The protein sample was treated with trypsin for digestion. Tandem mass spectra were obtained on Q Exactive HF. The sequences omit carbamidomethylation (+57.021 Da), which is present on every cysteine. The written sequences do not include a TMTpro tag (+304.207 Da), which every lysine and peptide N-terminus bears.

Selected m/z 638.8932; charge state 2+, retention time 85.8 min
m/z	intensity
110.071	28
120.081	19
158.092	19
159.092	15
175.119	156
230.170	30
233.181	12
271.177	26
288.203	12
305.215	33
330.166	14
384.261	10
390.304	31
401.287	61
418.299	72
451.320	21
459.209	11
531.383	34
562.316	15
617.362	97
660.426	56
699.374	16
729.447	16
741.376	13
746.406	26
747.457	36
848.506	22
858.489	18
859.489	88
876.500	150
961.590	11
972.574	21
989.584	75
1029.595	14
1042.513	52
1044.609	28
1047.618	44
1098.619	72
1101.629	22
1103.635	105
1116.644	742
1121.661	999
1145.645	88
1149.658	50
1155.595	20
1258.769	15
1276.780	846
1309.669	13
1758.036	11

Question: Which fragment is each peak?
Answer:
y1 175.119
y2 288.203
y3 401.287
y5 617.362
y6 746.406
y7 859.489
b1 418.299
b2 531.383
b3 660.426
b4 747.457
b5 876.500
b6 989.584
y1-17 158.092
y2-17 271.177
y3-17 384.261
b4-18 729.447
b5-18 858.489
a1 390.304
a5 848.506
a6 961.590
prec 1276.780
LES internal 330.166
LESE internal 459.209
tag ion 305.215

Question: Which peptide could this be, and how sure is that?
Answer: ILESELLR
Confidence: near certain

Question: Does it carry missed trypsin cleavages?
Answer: No missed sites.

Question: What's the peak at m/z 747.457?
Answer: The ion observed at m/z 747.457 is b4. It represents the first 4 residues (ILES), charge 1+.

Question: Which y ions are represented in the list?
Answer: y1, y2, y3, y5, y6 and y7.

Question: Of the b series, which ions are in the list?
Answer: b1, b2, b3, b4, b5 and b6.